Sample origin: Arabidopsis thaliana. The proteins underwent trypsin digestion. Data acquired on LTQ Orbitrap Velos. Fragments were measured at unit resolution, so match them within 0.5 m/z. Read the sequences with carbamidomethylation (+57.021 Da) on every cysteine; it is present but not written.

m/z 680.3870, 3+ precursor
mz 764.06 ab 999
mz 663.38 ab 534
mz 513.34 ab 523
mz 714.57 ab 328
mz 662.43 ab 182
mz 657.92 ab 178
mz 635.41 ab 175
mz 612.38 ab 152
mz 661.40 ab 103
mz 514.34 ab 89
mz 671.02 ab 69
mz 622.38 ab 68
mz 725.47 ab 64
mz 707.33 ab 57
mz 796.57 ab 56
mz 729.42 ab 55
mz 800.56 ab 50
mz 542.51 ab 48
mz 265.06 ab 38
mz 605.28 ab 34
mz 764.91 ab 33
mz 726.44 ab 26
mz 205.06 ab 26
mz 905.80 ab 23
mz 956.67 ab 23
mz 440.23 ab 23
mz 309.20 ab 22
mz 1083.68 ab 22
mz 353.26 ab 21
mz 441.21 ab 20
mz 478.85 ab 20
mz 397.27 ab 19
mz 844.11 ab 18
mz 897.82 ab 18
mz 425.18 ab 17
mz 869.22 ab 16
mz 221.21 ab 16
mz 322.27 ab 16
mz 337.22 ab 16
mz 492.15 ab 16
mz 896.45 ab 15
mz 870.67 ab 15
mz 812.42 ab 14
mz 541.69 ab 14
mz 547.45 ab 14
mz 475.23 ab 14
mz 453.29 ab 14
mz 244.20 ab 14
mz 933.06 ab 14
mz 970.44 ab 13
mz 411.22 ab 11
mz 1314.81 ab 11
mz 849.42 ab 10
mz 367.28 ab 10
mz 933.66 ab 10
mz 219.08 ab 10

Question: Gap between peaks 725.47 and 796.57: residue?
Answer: The step is 71.10; alanine (A) has residue mass 71.04 and matches it.

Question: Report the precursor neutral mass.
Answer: With 1.00728 as the proton mass, (m/z − 1.00728) × 3 = 2038.139 Da.

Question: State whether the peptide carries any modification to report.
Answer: No, none.

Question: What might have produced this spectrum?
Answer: {"RPTYIPLELCALVPLQR": 0.99}

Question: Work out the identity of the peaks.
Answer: {"y8 2+": 478.85, "y4": 513.34, "y4 isotope": 514.34, "b9 2+": 542.51, "y5": 612.38, "b10 2+": 622.38, "b11 2+": 657.92, "b12 2+": 714.57, "y6": 725.47, "y6 isotope": 726.44, "b13 2+": 764.06, "y7": 796.57, "y8": 956.67, "b9": 1083.68}

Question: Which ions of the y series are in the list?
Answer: y4, y5, y6, y7 and y8.

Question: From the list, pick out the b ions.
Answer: b9, b10, b11, b12 and b13.

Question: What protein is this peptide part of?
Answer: Protein argonaute 4 (AGO4, Q9ZVD5), residues 395 to 411; number of other genes with the same peptide: 4.